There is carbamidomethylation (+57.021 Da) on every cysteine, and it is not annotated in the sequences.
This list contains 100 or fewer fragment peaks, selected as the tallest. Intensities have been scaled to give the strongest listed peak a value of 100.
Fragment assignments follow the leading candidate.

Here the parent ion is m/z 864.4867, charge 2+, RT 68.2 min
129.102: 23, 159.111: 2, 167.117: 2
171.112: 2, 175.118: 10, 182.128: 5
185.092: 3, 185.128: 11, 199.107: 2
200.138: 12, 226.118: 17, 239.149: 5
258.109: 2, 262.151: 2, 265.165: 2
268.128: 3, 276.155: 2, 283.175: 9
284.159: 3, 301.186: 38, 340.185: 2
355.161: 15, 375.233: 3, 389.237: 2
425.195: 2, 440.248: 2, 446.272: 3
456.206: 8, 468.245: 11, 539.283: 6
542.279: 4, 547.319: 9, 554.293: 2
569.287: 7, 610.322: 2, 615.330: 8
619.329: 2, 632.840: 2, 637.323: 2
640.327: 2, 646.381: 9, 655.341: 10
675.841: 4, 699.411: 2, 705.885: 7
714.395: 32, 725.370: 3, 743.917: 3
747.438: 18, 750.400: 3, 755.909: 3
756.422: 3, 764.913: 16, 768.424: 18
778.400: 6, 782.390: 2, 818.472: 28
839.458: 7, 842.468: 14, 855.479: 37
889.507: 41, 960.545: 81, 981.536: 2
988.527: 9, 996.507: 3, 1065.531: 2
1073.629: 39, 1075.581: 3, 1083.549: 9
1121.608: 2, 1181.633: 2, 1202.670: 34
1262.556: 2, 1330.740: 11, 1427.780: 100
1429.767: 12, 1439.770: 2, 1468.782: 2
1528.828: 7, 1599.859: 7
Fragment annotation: 171.112 internal TP-CO, 175.118 y1, 182.128 b2-H2O, 185.128 internal IA, 199.107 internal TP, 200.138 b2, 226.118 internal PQ, 258.109 internal QE, 262.151 y2, 283.175 b3-H2O, 284.159 b3-NH3, 301.186 b3, 355.161 internal PQE, 375.233 y3, 446.272 y4, 456.206 internal TPQE, 468.245 internal PQEI, 539.283 internal PQEIA, 547.319 y5, 632.840 b13-H2O++, 637.323 b6-H2O, 646.381 y6, 655.341 b6, 705.885 y14-NH3++, 714.395 y14++, 747.438 y7, 755.909 y15-H2O++, 764.913 y15++, 768.424 b7, 818.472 y8, 839.458 b8, 855.479 precursor-H2O++, 889.507 y9, 960.545 y10, 981.536 b10, 1073.629 y11, 1181.633 b12, 1202.670 y12, 1330.740 y13, 1427.780 y14, 1528.828 y15, 1599.859 y16
Top hit: KATPQEIAAATVTALSR, high, 99%
Theoretical neutral mass: 1726.9577 Da
Bonds covered: 16 of 16
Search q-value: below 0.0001
Protein's organism: Nasonia vitripennis
Neutral mass: 1726.959 Da

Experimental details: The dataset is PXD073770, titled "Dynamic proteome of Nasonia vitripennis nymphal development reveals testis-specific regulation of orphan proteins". In terms of species, the sample is from Nasonia vitripennis. Proteins were proteolysed with trypsin. Instrument of acquisition: Q Exactive HF.